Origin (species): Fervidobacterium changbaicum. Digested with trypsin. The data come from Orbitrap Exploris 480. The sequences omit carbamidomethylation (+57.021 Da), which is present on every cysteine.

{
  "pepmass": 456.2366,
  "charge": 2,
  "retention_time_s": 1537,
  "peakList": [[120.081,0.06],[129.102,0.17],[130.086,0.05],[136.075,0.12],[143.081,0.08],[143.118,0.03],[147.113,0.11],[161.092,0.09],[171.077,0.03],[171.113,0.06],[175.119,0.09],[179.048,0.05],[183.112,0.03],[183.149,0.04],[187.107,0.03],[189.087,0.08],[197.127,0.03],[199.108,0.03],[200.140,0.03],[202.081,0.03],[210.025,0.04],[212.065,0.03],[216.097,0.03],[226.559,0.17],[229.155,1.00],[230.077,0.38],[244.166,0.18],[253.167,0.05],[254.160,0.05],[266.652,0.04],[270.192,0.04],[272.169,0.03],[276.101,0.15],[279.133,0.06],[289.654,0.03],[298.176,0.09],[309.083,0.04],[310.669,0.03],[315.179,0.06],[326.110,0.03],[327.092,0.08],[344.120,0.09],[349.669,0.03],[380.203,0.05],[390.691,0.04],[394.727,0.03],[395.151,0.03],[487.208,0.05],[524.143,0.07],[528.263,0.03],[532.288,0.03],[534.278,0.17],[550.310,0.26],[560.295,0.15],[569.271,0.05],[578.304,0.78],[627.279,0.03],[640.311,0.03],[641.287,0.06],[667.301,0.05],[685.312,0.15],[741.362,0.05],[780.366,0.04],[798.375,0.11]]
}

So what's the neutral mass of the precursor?
910.459 Da. Working: subtract the proton mass 1.00728 from the m/z, then multiply by 2.

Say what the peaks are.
[(147.113, "y1 +K"), (569.271, "y4 +CYV"), (640.311, "y5 +A"), (741.362, "y6 +T"), (798.375, "y7 +G"), (171.113, "b2 +LG"), (129.102, "y1-18"), (130.086, "y1-17"), (229.155, "y2-17"), (780.366, "y7-18"), (390.691, "y7-18^2"), (143.118, "a2"), (244.166, "a3"), (136.075, "imm. Y")]

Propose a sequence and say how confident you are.
LGTACYVK
Assignment confidence: very high, 99%